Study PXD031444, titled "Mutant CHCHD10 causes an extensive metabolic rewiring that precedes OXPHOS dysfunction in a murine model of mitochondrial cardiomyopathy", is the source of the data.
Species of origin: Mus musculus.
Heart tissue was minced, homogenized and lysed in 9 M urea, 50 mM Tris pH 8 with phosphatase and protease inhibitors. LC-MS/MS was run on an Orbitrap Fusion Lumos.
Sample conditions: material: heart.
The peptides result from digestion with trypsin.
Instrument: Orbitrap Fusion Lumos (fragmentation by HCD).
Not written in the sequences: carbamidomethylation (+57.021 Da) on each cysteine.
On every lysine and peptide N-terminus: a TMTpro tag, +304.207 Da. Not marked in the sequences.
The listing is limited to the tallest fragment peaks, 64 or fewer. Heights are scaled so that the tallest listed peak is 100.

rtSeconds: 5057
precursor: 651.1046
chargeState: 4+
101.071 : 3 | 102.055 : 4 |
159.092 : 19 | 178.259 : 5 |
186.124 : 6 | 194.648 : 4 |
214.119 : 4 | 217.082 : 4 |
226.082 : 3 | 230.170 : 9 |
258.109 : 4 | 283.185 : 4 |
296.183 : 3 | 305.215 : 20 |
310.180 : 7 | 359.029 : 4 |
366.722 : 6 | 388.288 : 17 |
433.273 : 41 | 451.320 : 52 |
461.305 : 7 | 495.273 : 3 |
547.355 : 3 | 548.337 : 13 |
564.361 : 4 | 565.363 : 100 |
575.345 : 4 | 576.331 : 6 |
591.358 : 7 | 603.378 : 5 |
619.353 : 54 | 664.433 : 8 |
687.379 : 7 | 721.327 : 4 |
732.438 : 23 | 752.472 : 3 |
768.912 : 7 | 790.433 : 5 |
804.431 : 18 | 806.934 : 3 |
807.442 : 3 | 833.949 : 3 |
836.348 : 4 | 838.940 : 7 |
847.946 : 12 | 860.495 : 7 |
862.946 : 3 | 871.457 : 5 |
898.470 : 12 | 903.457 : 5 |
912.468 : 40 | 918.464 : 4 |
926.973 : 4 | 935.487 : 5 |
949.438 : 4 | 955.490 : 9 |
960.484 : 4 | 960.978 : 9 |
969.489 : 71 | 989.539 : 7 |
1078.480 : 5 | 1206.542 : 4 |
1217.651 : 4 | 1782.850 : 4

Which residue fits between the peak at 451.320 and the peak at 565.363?
Observed 114.043, residue mass 114.043, matched to asparagine (N).

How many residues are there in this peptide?
A total of 16 residues.

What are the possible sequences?
QWLQEIDRYASENVNK
Confidence: confident, 99%
Other candidates: none close

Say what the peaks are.
565.36: y2, 969.49: b13^2+, 619.35: b2, 451.32: y1, 433.27: b1, 912.47: b12^2+, 732.44: b3, 305.22: tag ion, 159.09: imm(W), 804.43: b10^2+, 548.34: y2-NH3, 847.95: b11^2+, 960.98: b13-NH3^2+, 664.43: y3, 687.38: b8^2+, 838.94: b11-H2O^2+, 989.54: b5, 768.91: b9^2+, 591.36: a2, 860.50: b4, 186.12: int. NV-CO, 903.46: b12-H2O^2+, 871.46: y12^2+, 935.49: y13^2+, 1217.65: b7, 926.97: y13-NH3^2+, 102.06: imm(E), 960.48: b13-H2O^2+, 283.19: y2^2+, 217.08: int. SE, 214.12: int. NV, 258.11: int. QE, 101.07: imm(Q), 862.95: y12-NH3^2+, 807.44: y11^2+ M+1, 547.36: y2-H2O, 806.93: y11^2+

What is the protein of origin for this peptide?
Ras-related protein Rab-1A (Rab1a, P62821), residues 104 to 119 (not unique: other genes encoding it, 1).